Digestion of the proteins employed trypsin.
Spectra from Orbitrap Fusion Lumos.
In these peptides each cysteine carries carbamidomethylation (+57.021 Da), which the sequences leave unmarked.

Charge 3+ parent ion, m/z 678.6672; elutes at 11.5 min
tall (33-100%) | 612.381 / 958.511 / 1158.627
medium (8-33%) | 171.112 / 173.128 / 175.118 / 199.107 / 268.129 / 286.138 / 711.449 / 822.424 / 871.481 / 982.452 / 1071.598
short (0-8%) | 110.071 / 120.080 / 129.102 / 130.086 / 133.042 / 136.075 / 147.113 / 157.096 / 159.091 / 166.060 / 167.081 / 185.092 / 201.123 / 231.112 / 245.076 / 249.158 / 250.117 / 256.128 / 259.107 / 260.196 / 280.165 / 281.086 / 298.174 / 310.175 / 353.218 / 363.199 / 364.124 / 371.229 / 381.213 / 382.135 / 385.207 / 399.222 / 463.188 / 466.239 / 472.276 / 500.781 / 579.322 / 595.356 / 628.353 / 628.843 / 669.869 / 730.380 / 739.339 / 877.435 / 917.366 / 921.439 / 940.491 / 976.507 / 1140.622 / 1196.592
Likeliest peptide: SSHLGQEVTLCGWIQYR
Conf.: 90%
Modifications: only the fixed ones
Formula: C89H136N26O27S
Precursor error: +0.4 ppm
Share of listed intensity explained: 12%
Order not fixed by the main ion series: S1-E7, T9-L10, G12-W13, Q15-Y16
Peak annotations: [(175.118, "y1 +R"), (466.239, "y3 +QY"), (579.322, "y4 +I"), (822.424, "y6 +GW"), (982.452, "y7 +C"), (1196.592, "y9 +TL"), (739.339, "b7"), (921.439, "b9-H2O"), (110.071, "immonium H"), (133.042, "immonium C(cam)"), (136.075, "immonium Y"), (159.091, "immonium W")]